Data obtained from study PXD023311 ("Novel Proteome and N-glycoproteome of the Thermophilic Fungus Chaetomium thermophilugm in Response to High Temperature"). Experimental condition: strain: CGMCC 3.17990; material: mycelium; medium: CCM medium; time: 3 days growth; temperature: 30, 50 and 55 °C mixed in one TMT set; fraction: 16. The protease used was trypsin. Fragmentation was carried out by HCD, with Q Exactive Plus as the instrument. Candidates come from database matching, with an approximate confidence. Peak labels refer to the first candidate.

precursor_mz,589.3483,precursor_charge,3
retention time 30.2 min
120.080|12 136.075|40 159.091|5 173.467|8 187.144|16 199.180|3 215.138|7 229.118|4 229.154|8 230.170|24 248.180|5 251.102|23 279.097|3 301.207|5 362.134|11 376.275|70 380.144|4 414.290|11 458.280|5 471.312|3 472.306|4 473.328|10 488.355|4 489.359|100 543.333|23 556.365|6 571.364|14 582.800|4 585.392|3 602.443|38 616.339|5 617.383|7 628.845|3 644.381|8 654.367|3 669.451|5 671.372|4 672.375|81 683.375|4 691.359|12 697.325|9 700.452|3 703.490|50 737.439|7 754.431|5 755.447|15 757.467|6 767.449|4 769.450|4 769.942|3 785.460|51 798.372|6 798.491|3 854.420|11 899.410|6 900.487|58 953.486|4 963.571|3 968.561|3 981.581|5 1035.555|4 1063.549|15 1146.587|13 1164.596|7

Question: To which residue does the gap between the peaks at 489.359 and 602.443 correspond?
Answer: The gap is 113.084, which matches leucine or isoleucine (L/I), residue mass 113.084.

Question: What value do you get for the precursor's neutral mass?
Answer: From (m/z − 1.00728) × 3 we get 1765.023 Da.

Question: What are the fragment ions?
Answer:
m/z 376.28: y1
m/z 489.36: y2
m/z 602.44: y3
m/z 703.49: y4
m/z 981.58: y6
m/z 301.21: b1
m/z 414.29: b2
m/z 543.33: b3
m/z 672.38: b4
m/z 785.46: b5
m/z 900.49: b6
m/z 1063.55: b7
m/z 1164.60: b8
m/z 963.57: y6-H2O
m/z 654.37: b4-H2O
m/z 767.45: b5-H2O
m/z 1146.59: b8-H2O
m/z 644.38: a4
m/z 757.47: a5
m/z 1035.56: a7
m/z 187.14: internal-TL-CO
m/z 215.14: internal-TL
m/z 229.12: internal-LN(deam)
m/z 251.10: internal-N(deam)Y-CO
m/z 279.10: internal-N(deam)Y
m/z 362.13: internal-N(deam)YT-H2O
m/z 380.14: internal-N(deam)YT
m/z 136.08: immonium Y
m/z 230.17: whole tag

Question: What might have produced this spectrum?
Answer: (tmt)-ALEELN(deam)YTLIK(tmt) 99%

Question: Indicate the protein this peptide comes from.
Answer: Polyadenylate-binding protein (CTHT_0042990, G0SAP2, Chaetomium thermophilum), residues 125 to 135.

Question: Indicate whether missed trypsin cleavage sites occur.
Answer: The peptide contains none.

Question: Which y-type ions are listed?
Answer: y1, y2, y3, y4 and y6.